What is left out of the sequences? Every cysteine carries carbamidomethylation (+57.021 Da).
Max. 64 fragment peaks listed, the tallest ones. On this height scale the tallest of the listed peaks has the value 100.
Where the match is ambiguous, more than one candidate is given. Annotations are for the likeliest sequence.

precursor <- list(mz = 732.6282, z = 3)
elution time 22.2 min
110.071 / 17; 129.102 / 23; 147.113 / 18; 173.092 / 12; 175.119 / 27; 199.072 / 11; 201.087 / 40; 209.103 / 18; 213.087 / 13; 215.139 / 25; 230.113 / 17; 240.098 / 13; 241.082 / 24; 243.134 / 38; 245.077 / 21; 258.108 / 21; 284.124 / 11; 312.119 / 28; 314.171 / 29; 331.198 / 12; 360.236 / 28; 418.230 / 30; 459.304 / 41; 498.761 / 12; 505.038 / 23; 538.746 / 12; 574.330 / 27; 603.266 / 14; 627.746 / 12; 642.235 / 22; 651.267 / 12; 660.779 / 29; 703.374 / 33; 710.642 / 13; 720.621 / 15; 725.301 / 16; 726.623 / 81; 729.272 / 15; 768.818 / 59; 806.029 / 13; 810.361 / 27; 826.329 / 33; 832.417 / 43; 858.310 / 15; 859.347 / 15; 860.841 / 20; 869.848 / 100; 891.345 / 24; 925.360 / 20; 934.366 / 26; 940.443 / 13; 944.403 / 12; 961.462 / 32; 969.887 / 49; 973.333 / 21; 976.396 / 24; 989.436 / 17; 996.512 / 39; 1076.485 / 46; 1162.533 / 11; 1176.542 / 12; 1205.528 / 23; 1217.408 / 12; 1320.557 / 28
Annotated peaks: [(175.119, "y1"), (360.236, "y3"), (459.304, "y4"), (574.330, "y5"), (703.374, "y6"), (832.417, "y7"), (961.462, "y8"), (1076.485, "y9"), (538.746, "y9++"), (1205.528, "y10"), (603.266, "y10++"), (1320.557, "y11"), (660.779, "y11++"), (725.301, "y12++"), (768.818, "y13++"), (826.329, "y14++"), (869.848, "y15++"), (934.366, "y16++"), (969.887, "y17++"), (258.108, "b2"), (860.841, "y15-H2O++"), (925.360, "y16-H2O++"), (240.098, "b2-H2O"), (241.082, "b2-NH3"), (312.119, "b3-NH3"), (642.235, "b6-H2O"), (729.272, "b7-H2O"), (858.310, "b8-H2O"), (973.333, "b9-H2O"), (1217.408, "b11-H2O"), (230.113, "a2"), (726.623, "p-H2O+++"), (173.092, "internal EA-CO"), (201.087, "internal EA"), (245.077, "internal ED")]
Possible peptides:
1. QEAESDSEDEDEEEDVGKR | high, 99%
Formula: C84H130N24O45 | Calculated monoisotopic mass: 2194.8622 Da | Precursor error: +0.3 ppm | Observed mass: 2194.863 Da | Residues the ladder does not order: Q1-E2, G17-K18

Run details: Material from Mus musculus was analysed. Experimental condition: strain: Min6; material: pancreatic beta cell line cells; treatment: anti-Flag pull-down; extract: Flag immunoprecipitation eluate. The proteins underwent trypsin digestion. Spectra from Orbitrap Fusion Lumos, fragmentation method HCD.